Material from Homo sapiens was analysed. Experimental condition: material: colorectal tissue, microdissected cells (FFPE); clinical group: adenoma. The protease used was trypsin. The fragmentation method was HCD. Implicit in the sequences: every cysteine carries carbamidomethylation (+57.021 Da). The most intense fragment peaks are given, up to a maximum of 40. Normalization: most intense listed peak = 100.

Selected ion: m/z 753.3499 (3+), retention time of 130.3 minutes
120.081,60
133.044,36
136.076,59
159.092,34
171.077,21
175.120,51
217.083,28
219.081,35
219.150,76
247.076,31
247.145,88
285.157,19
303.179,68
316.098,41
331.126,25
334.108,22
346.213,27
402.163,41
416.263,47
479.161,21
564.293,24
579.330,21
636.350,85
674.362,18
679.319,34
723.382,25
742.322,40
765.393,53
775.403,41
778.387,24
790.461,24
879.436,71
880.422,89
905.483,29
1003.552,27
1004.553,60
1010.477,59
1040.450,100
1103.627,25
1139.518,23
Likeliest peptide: FVVAEQTPSCVCDEGYIGAR
Reliability: 0.99
Molecular formula: C96H148N26O33S2 | Matched intensity: 57% | Protein's organism: Homo sapiens | Observed mass: 2257.028 Da | Residues whose order the peaks leave open: F1-V2, A4-T7, P8-C10, G18-A19
Fragment ions:
120.081  imm F
133.044  imm C(cam)
136.076  imm Y
175.120  y1
219.150  a2
247.145  b2
303.179  y3
346.213  b3
416.263  y4
579.330  y5
636.350  y6
742.322  y13(2+)
765.393  y7
775.403  b7
880.422  y8
1040.450  y9
1139.518  y10